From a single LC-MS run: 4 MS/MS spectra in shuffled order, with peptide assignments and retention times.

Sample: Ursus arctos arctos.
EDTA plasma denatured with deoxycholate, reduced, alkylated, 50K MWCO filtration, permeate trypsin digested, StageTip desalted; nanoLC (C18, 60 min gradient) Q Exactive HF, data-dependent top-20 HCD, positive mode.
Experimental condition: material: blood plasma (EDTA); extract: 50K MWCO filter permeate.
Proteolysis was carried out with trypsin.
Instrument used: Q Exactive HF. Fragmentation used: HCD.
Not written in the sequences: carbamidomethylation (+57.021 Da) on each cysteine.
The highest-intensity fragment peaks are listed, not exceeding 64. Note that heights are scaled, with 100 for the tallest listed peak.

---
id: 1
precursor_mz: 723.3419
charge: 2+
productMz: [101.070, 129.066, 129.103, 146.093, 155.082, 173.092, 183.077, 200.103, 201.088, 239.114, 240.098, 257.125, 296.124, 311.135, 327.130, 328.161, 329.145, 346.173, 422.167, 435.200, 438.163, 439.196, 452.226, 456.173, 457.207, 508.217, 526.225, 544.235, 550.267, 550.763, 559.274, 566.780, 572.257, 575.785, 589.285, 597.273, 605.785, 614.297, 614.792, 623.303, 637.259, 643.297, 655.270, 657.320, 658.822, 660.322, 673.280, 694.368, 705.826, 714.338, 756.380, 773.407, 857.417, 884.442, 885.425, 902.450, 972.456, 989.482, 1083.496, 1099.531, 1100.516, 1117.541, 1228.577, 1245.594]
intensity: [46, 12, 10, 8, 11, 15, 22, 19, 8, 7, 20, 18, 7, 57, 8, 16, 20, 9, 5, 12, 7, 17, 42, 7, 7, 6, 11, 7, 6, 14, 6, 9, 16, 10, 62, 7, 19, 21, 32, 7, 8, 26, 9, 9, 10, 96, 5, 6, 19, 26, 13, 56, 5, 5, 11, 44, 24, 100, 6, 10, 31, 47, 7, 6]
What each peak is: 296.124 is y2 | 452.226 is y3 | 589.285 is y4 | 660.322 is y5 | 773.407 is y6 | 902.450 is y7 | 989.482 is y8 | 1117.541 is y9 | 559.274 is y9++ | 1245.594 is y10 | 623.303 is y10++ | 658.822 is y11++ | 201.088 is b2 | 329.145 is b3 | 457.207 is b4 | 544.235 is b5 | 673.280 is b6 | 575.785 is b10++ | 657.320 is b11++ | 435.200 is y3-NH3 | 572.257 is y4-NH3 | 643.297 is y5-NH3 | 756.380 is y6-NH3 | 884.442 is y7-H2O | 885.425 is y7-NH3 | 972.456 is y8-NH3 | 1099.531 is y9-H2O | 1100.516 is y9-NH3 | 550.267 is y9-H2O++ | 550.763 is y9-NH3++ | 1228.577 is y10-NH3 | 614.297 is y10-H2O++ | 614.792 is y10-NH3++ | 183.077 is b2-H2O | 311.135 is b3-H2O | 439.196 is b4-H2O | 526.225 is b5-H2O | 655.270 is b6-H2O | 566.780 is b10-H2O++ | 173.092 is a2 | 714.338 is precursor-H2O++ | 200.103 is int(AQ) | 257.125 is int(QQ) | 328.161 is int(AQQ) | 101.070 is imm Q
First choice: EAQQSEIAHRYN
Assignment confidence: confident
Recorded at 18.1 min

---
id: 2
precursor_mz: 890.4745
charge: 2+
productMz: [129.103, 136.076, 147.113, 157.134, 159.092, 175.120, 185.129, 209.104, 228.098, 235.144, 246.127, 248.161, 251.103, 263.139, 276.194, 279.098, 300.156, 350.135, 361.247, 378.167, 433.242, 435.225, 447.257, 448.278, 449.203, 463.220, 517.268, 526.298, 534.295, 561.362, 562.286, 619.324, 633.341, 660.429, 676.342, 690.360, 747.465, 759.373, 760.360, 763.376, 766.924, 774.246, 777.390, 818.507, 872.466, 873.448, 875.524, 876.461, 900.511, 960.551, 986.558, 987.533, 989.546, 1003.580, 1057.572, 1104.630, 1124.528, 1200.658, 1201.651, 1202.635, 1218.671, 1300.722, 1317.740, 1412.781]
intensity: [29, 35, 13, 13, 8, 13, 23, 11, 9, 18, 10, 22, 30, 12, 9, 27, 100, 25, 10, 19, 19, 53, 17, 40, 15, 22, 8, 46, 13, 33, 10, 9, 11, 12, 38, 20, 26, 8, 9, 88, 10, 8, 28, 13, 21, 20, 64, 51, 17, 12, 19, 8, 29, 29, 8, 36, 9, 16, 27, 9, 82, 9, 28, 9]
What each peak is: 147.113 is y1 | 248.161 is y2 | 361.247 is y3 | 448.278 is y4 | 561.362 is y5 | 660.429 is y6 | 747.465 is y7 | 818.507 is y8 | 875.524 is y9 | 1003.580 is y10 | 1104.630 is y11 | 1218.671 is y12 | 1317.740 is y13 | 185.129 is b2 | 300.156 is b3 | 463.220 is b4 | 562.286 is b5 | 129.103 is y1-H2O | 986.558 is y10-NH3 | 1200.658 is y12-H2O | 1201.651 is y12-NH3 | 1300.722 is y13-NH3 | 759.373 is b7-H2O | 760.360 is b7-NH3 | 157.134 is a2 | 435.225 is a4 | 534.295 is a5 | 235.144 is int(YV-CO) | 251.103 is int(DY-CO) | 263.139 is int(YV) | 279.098 is int(DY) | 350.135 is int(ADY) | 378.167 is int(DYV) | 449.203 is int(ADYV) | 136.076 is imm Y
First choice: LADYVNTQGASVLSLTK
Assignment confidence: fairly confident
Recorded at 31.8 min

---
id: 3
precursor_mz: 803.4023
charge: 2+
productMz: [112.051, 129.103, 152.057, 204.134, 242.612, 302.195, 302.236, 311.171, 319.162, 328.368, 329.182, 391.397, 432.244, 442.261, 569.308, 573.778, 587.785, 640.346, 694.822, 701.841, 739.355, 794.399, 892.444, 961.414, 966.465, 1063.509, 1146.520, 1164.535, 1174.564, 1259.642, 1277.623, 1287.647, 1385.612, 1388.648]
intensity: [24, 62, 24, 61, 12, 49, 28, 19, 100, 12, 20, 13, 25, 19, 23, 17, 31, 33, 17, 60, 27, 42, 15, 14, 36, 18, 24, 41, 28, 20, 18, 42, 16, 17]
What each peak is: 204.134 is y2 | 319.162 is y3 | 432.244 is y4 | 569.308 is y5 | 640.346 is y6 | 1164.535 is y11 | 1277.623 is y12 | 739.355 is y14++ | 329.182 is b3 | 442.261 is b4 | 966.465 is b9 | 1174.564 is b11 | 587.785 is b11++ | 1287.647 is b12 | 701.841 is b13++ | 129.103 is y1-H2O | 1146.520 is y11-H2O | 1388.648 is y13-H2O | 311.171 is b3-H2O | 794.399 is precursor-H2O++
First choice: KAEITGNHDAHLN(+0.98)GK
Assignment confidence: confident
Recorded at 17.2 min

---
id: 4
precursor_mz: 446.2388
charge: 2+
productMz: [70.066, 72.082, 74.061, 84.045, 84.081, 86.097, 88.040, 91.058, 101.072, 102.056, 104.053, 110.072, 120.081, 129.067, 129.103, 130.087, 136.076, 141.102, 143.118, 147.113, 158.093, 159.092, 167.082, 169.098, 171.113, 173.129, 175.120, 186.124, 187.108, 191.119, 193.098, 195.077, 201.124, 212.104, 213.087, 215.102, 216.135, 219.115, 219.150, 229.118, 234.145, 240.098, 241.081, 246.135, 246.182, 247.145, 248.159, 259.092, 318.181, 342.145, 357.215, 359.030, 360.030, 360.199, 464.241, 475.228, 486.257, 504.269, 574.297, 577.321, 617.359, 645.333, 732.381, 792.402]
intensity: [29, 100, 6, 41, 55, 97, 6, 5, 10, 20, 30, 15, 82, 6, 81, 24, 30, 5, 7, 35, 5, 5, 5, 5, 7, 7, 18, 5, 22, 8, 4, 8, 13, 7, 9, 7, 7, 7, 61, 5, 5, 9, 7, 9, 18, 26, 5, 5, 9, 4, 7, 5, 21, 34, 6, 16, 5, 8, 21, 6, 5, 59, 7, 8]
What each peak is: 175.120 is y1 | 360.199 is y3 | 475.228 is y4 | 574.297 is y5 | 645.333 is y6 | 792.402 is y7 | 247.145 is b2 | 318.181 is b3 | 158.093 is y1-NH3 | 219.150 is a2 | 72.082 is imm V | 84.045 is imm Q-NH3 | 101.072 is imm Q | 120.081 is imm F
First choice: VFAVN(+0.98)QGR
Assignment confidence: confident
Recorded at 21.1 min